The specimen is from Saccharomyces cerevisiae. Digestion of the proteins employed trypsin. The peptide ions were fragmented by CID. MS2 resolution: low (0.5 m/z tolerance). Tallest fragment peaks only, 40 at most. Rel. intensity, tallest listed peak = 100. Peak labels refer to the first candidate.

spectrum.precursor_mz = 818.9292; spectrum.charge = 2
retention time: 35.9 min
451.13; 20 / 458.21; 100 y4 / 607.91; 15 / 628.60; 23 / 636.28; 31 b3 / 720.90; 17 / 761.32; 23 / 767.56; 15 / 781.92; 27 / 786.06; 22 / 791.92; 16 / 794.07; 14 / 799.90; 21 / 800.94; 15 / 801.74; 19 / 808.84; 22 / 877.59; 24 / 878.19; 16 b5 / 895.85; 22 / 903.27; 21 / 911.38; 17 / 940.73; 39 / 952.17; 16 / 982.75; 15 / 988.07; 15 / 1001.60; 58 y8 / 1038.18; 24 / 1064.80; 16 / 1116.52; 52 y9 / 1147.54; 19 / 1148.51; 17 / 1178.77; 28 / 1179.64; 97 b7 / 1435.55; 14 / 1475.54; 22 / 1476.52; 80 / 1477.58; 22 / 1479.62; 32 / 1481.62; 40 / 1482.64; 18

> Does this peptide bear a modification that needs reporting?
Affirmative: an iTRAQ 8-plex tag on the N-terminus.

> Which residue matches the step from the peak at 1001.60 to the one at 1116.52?
A residue mass of 115.03, that of aspartate (D), matches the observed gap of 114.92.

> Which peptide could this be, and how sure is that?
(itraq8)-TDDELWDALVR
Estimated probability: 98%

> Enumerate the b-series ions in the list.
b3, b5 and b7.

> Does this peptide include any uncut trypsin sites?
Count: 0.